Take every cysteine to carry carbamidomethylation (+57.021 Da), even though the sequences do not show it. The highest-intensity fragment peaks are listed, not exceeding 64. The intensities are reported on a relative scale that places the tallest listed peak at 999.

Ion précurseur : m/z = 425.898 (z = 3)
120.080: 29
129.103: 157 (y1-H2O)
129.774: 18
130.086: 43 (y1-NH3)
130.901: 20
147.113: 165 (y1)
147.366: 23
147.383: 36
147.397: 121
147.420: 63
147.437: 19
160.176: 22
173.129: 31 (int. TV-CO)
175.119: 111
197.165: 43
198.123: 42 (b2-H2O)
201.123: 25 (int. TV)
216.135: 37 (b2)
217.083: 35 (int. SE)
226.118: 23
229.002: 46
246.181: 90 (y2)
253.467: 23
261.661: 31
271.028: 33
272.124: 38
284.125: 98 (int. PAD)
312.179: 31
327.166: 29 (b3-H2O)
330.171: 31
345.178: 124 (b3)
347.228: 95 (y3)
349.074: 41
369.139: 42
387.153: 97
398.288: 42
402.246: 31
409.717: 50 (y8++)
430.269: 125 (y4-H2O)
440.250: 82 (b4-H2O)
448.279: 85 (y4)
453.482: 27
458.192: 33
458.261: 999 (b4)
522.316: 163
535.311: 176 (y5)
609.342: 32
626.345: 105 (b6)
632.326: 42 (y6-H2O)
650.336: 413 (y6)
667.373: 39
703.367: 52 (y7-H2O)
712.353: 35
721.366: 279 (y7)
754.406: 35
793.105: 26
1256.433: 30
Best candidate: KSELPADSTTVK
Match confidence: 99%
PTMs: none; Monoisotopic mass: 1274.6718 Da; Bonds covered: 10 of 11; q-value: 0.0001; Observed mass: 1274.672 Da

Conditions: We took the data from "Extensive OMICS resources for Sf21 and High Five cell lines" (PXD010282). Organisms in this study: Spodoptera frugiperda and Trichoplusia ni. Sample conditions: strain: High Five; material: cells; extract: tryptic peptides, high pH reversed-phase prefractionated; method: MaxQuant Andromeda peak list, HCD FTMS. Peptides were produced with trypsin as the protease. Fragment m/z values are singly charged equivalents where a charge could be assigned, and as recorded otherwise.